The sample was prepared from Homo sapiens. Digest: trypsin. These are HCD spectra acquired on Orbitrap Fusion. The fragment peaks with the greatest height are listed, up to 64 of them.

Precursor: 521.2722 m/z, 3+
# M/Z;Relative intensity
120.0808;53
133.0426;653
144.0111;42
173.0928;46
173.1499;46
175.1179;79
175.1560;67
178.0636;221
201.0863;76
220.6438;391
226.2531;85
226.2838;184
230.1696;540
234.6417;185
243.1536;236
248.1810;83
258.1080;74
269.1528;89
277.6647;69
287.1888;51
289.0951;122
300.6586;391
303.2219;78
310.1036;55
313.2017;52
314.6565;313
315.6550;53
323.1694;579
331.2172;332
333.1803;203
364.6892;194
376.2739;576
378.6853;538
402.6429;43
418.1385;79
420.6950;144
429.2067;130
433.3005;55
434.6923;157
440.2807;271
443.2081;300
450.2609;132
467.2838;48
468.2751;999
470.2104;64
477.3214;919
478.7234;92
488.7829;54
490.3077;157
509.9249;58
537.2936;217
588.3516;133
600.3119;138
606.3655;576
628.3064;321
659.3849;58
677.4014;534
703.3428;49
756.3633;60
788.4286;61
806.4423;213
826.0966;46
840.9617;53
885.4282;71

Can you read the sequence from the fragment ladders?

Precursor neutral mass is 1560.795 Da (m/z 521.2722, charge state 3+).

From a start of water plus a proton (19.018), the y ions read from the C-terminal end:
y1 376.2739: +357.2561 = K(+229.16)
y2 477.3214: +101.0475 = T
y3 606.3655: +129.0441 = E
y4 677.4014: +71.0359 = A
y5 806.4423: +129.0409 = E
Taking the last y ion from MH+ leaves 755.36 = residues not identified by this step

Reading from the N-terminal end, the b series starts at a proton (1.007):
b1 331.2172: +330.2099 = T with the terminal +229.16
b2 468.2751: +137.0579 = H
b3 628.3064: +160.0313 = C(+57.02)
b4 756.3633: +128.0569 = Q

So the match is [+229.1629]-THC[+57.0215]QEAETK[+229.1629], and its mass works out to 1560.797 Da.

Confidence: 99%
Fragment annotation: 376.2739 is y1, 477.3214 is y2, 606.3655 is y3, 677.4014 is y4, 806.4423 is y5, 331.2172 is b1, 468.2751 is b2, 234.6417 is b2^2+, 628.3064 is b3, 314.6565 is b3^2+, 756.3633 is b4, 378.6853 is b4^2+, 443.2081 is b5^2+, 478.7234 is b6^2+, 588.3516 is y3-H2O, 659.3849 is y4-H2O, 788.4286 is y5-H2O, 450.2609 is b2-H2O, 434.6923 is b5-NH3^2+, 470.2104 is b6-NH3^2+, 303.2219 is a1, 440.2807 is a2, 600.3119 is a3, 173.0928 is int(EA-CO), 201.0863 is int(EA), 258.1080 is int(QE), 289.0951 is int(C[+57.0215]Q), 418.1385 is int(C[+57.0215]QE), 133.0426 is imm C(cam), 230.1696 is intact tag